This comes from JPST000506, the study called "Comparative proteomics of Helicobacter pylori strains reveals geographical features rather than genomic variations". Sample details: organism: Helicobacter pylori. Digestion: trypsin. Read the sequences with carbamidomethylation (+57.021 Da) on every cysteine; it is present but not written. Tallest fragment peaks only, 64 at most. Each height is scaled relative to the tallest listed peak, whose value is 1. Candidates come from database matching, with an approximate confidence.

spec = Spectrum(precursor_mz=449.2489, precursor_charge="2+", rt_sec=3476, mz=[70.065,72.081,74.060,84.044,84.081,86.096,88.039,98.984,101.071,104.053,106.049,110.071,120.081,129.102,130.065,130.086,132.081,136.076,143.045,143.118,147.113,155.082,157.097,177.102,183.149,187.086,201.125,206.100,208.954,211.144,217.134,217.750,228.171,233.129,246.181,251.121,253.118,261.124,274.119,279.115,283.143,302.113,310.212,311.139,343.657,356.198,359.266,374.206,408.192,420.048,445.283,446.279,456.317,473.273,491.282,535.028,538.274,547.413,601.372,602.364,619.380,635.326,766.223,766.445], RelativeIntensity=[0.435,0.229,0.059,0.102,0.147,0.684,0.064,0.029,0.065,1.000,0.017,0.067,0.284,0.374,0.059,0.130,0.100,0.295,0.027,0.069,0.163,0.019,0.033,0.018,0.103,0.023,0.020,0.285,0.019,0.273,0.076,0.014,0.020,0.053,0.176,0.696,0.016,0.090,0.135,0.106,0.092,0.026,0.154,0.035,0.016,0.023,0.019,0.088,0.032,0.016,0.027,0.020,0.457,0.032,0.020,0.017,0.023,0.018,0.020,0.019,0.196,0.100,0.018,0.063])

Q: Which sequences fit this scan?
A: MFYPLVK
Confidence: secure, 99%

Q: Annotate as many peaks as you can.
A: 70.065 [immonium P]; 72.081 [immonium V]; 84.081 [immonium K-NH3]; 86.096 [immonium L/I]; 104.053 [immonium M]; 120.081 [immonium F]; 129.102 [y1-H2O]; 130.086 [y1-NH3]; 136.076 [immonium Y]; 147.113 [y1]; 183.149 [internal PL-CO]; 211.144 [internal PL]; 228.171 [y2-H2O]; 233.129 [internal YP-CO]; 246.181 [y2]; 251.121 [a2]; 261.124 [internal YP]; 279.115 [b2]; 283.143 [internal FY-CO]; 310.212 [internal PLV]; 311.139 [internal FY]; 359.266 [y3]; 374.206 [internal YPL]; 408.192 [internal FYP]; 456.317 [y4]; 473.273 [internal YPLV]; 619.380 [y5]; 766.445 [y6]